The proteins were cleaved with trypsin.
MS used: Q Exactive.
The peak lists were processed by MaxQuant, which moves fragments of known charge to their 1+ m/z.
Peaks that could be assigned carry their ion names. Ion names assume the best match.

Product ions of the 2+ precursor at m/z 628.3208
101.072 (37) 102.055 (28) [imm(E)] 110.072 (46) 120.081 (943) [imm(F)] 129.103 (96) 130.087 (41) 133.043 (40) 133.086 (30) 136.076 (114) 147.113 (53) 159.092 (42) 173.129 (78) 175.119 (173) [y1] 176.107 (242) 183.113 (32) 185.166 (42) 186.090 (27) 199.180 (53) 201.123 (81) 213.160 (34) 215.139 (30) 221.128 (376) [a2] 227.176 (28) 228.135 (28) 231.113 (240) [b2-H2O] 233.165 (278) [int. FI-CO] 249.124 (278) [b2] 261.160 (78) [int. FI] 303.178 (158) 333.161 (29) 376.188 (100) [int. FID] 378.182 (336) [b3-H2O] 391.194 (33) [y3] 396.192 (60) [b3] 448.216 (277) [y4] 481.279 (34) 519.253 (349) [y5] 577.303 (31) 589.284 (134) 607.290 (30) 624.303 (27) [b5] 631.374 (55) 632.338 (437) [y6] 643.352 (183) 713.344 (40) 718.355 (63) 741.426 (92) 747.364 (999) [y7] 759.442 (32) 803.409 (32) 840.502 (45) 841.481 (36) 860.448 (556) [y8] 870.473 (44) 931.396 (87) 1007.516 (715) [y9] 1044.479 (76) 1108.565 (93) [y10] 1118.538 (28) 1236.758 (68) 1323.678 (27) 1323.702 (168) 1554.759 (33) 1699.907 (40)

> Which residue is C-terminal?
R, that is, arginine.

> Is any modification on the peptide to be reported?
None to report.

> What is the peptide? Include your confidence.
1. FTFIDLAGSER (0.99)